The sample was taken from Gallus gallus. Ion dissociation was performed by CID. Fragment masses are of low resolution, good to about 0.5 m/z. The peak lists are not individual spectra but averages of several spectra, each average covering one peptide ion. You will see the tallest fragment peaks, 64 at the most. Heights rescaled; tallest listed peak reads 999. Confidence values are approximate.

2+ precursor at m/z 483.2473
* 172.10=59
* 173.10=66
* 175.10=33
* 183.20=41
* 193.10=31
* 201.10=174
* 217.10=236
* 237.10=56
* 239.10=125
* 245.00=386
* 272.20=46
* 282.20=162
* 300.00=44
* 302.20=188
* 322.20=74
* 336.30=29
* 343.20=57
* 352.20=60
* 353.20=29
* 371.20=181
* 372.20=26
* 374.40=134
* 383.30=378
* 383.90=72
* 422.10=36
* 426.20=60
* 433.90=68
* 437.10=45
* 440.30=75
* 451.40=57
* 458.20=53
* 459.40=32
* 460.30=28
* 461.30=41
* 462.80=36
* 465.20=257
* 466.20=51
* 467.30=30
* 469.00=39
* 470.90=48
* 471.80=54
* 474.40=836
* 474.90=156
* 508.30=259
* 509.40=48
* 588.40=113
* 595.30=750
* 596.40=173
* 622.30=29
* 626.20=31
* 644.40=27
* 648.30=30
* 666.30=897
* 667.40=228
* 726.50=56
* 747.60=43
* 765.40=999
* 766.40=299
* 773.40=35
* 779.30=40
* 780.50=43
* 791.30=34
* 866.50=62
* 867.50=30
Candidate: VTVASWM[Oxidation]R (almost certain, 99%)
Theoretical neutral mass: 964.4800 Da
Intensity explained: 69%
Bond coverage: 7 of 7
Protein match: Vitellogenin-1 (VTG1, P87498)
Protein positions: 1767-1774
Protein's organism: Gallus gallus
Order not shown by the fragments: none
Annotated peaks: 175.10 [y1 +R]; 322.20 [y2 +M[Oxidation]]; 508.30 [y3 +W]; 595.30 [y4 +S]; 666.30 [y5 +A]; 765.40 [y6 +V]; 383.30 [y6^2]; 866.50 [y7 +T]; 201.10 [b2 +VT]; 371.20 [b4 +VA]; 458.20 [b5 +S]; 644.40 [b6 +W]; 648.30 [y5-18]; 374.40 [y6-18^2]; 183.20 [b2-18]; 282.20 [b3-18]; 440.30 [b5-18]; 773.40 [b7-18]; 173.10 [a2]; 272.20 [a3]; 474.40 [prec-18^2]; 372.20 [b4 M+1]; 509.40 [y3 M+1]; 596.40 [y4 M+1]; 667.40 [y5 M+1]; 766.40 [y6 M+1]; 867.50 [y7 M+1]